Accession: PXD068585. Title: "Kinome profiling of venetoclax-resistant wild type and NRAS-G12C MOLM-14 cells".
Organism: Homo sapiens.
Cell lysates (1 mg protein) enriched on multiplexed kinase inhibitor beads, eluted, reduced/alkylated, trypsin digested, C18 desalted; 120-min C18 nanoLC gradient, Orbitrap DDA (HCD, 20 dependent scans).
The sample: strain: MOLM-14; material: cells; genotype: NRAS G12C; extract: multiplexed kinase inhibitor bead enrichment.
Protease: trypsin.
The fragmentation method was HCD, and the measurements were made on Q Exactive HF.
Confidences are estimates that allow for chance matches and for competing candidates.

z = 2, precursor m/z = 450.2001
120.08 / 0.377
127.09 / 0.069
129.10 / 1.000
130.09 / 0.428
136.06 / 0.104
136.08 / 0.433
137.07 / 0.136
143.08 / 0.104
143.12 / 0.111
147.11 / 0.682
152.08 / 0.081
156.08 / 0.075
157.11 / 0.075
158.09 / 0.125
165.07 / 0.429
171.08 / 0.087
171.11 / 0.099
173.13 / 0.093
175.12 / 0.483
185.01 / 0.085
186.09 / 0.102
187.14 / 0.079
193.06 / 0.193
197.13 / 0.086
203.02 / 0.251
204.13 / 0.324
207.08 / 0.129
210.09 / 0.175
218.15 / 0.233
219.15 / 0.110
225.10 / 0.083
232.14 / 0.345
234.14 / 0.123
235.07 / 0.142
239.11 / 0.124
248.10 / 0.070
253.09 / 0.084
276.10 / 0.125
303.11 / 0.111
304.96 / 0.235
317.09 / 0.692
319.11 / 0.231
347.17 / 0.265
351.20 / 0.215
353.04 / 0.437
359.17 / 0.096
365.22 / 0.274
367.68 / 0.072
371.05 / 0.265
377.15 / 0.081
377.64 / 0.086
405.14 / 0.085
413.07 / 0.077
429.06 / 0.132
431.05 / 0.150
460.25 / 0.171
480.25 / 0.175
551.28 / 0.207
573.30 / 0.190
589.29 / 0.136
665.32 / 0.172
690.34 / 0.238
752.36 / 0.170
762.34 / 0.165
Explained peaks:
147.11  y1 +K
218.15  y2 +A
365.22  y3 +F
480.25  y4 +D
551.28  y5 +A
665.32  y6 +N
752.36  y7 +S
235.07  b2 +M(+15.99)S
129.10  y1-H2O
130.09  y1-NH3
367.68  y7-H2O^2
171.08  b2-CH4SO
207.08  a2
120.08  Imm-F
Putative peptide: M(+15.99)SNADFAK - near certain, 99%
Error: +0.2 ppm | Matched intensity: 32% | Backbone bonds with an ion: 7 of 7 | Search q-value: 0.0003 | Order not fixed by the main ion series: none